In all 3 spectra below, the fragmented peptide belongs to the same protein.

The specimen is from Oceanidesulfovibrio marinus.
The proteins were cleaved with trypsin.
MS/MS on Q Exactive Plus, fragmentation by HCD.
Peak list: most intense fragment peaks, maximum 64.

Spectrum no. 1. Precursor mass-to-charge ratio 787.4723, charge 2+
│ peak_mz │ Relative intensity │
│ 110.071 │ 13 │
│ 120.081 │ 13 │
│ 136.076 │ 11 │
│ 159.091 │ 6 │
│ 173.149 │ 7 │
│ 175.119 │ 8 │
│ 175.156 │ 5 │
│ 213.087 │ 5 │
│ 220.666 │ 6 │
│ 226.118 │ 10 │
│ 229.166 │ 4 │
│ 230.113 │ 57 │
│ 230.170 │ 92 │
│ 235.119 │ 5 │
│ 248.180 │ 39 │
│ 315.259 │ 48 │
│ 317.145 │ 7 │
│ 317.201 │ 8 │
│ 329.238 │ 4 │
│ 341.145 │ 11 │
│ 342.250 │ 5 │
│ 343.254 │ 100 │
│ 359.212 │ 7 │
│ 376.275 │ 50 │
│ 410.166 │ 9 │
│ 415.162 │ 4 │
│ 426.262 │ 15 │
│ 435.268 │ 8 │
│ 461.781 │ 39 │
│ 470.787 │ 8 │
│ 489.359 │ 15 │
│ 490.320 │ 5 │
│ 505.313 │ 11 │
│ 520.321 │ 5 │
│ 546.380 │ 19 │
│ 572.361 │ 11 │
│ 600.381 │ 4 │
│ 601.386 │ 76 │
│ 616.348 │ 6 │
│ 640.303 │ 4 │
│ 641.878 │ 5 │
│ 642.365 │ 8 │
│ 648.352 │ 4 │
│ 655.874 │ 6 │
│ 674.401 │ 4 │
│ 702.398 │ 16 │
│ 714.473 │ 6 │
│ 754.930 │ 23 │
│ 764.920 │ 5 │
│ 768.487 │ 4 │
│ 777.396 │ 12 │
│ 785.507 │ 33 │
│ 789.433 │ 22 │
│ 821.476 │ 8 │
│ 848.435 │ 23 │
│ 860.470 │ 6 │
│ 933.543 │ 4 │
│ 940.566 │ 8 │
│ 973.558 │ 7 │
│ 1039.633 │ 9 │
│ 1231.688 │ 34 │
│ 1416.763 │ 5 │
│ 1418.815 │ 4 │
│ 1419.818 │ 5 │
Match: (tmt)-IPFSN(deam)AIPQK(tmt), very high, 99%
Labelled peaks: 343.254 is b1 | 230.170 is cleaved tag | 601.386 is y3 | 376.275 is y1 | 315.259 is a1 | 1231.688 is y9 | 785.507 is y5 | 789.433 is b5 | 120.081 is imm(F) | 226.118 is internal-PQ | 973.558 is b7 | 616.348 is y9++ | 714.473 is y4 | 860.470 is b6 | 768.487 is y5-NH3 | 674.401 is b4

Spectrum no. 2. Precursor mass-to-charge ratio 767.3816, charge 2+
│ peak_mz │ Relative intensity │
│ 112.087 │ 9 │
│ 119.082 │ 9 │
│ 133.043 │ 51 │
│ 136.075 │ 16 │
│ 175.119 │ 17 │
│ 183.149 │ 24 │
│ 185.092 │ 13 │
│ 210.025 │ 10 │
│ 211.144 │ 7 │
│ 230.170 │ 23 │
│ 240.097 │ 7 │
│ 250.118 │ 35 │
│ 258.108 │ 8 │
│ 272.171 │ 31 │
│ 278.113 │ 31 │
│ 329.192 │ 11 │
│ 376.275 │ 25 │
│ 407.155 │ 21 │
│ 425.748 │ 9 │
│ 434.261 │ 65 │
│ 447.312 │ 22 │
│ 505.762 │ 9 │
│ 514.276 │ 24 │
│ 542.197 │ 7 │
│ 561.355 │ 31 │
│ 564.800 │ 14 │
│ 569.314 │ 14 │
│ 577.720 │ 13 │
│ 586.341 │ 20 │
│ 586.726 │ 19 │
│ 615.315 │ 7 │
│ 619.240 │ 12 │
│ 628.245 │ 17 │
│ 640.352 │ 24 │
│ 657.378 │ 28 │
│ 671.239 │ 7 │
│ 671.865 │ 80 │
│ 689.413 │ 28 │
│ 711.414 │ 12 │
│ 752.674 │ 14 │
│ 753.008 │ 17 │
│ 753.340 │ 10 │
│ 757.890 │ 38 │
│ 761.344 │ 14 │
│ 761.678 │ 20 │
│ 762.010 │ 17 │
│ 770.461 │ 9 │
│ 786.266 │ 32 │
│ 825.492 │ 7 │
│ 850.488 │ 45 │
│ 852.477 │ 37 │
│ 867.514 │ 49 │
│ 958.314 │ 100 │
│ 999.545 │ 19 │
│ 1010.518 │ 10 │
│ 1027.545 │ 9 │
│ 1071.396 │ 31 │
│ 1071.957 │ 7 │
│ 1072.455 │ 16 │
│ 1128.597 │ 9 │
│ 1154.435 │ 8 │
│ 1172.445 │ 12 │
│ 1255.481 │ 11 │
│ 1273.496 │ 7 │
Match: NYEQFYQNAK(tmt), very high, 99%
Labelled peaks: 852.477 is y5 | 250.118 is a2 | 561.355 is y3 | 278.113 is b2 | 689.413 is y4 | 376.275 is y1 | 230.170 is cleaved tag | 447.312 is y2 | 407.155 is b3 | 999.545 is y6 | 136.075 is imm(Y)

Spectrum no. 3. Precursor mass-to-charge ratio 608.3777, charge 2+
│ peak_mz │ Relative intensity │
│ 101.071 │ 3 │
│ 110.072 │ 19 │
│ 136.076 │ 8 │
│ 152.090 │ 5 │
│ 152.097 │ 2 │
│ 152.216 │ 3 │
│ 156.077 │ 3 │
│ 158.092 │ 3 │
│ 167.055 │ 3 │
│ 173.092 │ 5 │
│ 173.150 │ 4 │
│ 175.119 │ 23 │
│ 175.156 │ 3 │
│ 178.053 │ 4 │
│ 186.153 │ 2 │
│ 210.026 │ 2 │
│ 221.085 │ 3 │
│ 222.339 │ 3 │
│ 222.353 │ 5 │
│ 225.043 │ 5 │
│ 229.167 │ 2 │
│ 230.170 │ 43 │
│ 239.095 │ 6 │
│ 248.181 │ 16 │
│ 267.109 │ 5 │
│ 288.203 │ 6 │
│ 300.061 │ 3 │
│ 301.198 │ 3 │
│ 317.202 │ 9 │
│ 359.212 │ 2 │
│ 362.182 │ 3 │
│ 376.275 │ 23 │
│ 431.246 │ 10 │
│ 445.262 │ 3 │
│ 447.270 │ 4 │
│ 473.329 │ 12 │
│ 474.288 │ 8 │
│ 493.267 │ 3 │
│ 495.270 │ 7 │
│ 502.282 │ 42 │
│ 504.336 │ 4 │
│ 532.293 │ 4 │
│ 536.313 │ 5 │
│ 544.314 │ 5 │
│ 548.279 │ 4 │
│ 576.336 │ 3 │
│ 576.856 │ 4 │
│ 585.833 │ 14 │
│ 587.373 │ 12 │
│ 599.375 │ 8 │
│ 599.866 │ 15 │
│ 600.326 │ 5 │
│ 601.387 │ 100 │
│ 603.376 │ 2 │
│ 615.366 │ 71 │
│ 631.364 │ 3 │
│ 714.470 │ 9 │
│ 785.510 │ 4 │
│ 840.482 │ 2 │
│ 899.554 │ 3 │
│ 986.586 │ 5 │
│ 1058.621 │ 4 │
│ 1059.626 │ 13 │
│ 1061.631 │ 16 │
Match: (tmt)-SNAIPQK(tmt), very high, 99%
Labelled peaks: 601.387 is y3 | 615.366 is b4 | 230.170 is cleaved tag | 502.282 is b3 | 376.275 is y1 | 599.866 is prec-NH3++ | 587.373 is a4 | 431.246 is b2 | 317.202 is b1 | 714.470 is y4 | 474.288 is a3 | 599.375 is prec-H2O++ | 504.336 is y2 | 785.510 is y5 | 899.554 is y6 | 101.071 is imm(Q) | 840.482 is b6

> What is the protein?
CoB--CoM heterodisulfide reductase iron-sulfur subunit A family protein (DQK91_16370, A0A6P1ZHA7).

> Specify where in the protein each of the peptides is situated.
IPFSNAIPQK (141-150), SNAIPQK (144-150), NYEQFYQNAK (300-309).

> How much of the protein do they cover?
20 out of 454 residues (4%).